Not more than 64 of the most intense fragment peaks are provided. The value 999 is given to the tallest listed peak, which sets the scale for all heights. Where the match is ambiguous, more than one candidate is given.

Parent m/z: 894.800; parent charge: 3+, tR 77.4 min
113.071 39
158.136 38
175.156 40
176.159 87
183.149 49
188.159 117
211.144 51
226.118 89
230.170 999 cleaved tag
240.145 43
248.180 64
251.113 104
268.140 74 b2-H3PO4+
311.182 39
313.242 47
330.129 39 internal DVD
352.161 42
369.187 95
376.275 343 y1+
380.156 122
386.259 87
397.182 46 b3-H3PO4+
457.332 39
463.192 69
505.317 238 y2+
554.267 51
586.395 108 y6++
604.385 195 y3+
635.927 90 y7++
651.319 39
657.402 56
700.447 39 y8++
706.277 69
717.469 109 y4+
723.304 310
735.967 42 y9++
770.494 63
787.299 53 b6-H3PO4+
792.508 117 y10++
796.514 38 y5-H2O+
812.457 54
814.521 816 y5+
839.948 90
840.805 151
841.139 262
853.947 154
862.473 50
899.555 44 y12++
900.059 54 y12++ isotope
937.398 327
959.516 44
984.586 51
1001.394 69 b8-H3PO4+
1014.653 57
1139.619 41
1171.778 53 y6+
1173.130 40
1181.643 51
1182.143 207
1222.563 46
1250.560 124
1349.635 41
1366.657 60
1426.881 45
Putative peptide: (+42.01)-S(+79.97)REM(+15.99)QDVDLAEVK(+229.16)PLVEK(+229.16)
Match confidence: almost certain, 99%
Modifications: acetylation on the N-terminus, phosphorylation on S1, oxidation on M4, a TMT 6/10/11-plex tag on K13 and a TMT 6/10/11-plex tag on K18
Calculated mass: 2681.3753 Da
Share of listed intensity explained: 49%
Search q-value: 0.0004
Source protein: Protein NDRG1 (NDRG1, Q92597)
Residues: 2-19
Precursor neutral mass: 2681.378 Da
Stretches of unproven order: S1-D6, V7-D8

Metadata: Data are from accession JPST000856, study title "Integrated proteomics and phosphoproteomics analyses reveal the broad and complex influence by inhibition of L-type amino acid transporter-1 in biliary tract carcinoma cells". Derived from Homo sapiens. Sample conditions: strain: KKU-213; material: biliary tract cancer cells; extract: IMAC phosphopeptide enrichment. Digestion of the proteins employed trypsin. Instrument | Q Exactive.